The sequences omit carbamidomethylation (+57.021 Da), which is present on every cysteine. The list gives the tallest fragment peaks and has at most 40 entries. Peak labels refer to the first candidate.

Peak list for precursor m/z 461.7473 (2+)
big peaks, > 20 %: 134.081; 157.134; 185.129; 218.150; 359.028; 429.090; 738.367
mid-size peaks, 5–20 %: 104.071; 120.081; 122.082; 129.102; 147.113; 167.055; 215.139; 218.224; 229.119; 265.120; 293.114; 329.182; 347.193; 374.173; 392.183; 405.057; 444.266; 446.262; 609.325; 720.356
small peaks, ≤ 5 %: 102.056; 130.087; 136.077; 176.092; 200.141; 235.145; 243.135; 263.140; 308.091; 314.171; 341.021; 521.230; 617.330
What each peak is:
mz,ion
147.113,y1
218.150,y2
347.193,y3
446.262,y4
609.325,y5
738.367,y6
185.129,b2
314.171,b3
129.102,y1-18
130.087,y1-17
200.141,y2-18
329.182,y3-18
720.356,y6-18
157.134,a2
215.139,internal-LE-28
229.119,internal-VE
235.145,internal-YV-28
243.135,internal-LE
263.140,internal-YV
265.120,internal-EY-28
293.114,internal-EY
374.173,internal-EYV-18
392.183,internal-EYV
102.056,imm. E
136.077,imm. Y
Best hit: ALEYVEAK
Confidence in the match: confident, 99%
Alternative assignments: none in contention
Mods: none; Calculated monoisotopic mass: 921.4807 Da; Precursor mass error: -0.8 ppm; Explained intensity: 64%; Cleavages seen: 6 of 7; From protein: Protein RRP5 homolog (PDCD11, Q14690); Neutral mass: 921.480 Da

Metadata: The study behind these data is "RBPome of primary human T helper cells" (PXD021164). organism=Homo sapiens. Experimental condition: material: CD4+ T helper cells (TH0 culture); treatment: no UV crosslinking; extract: oligo-dT RNA interactome capture eluate, RNase treated. Digestion: trypsin. Spectra from Q Exactive HF, fragmentation method HCD.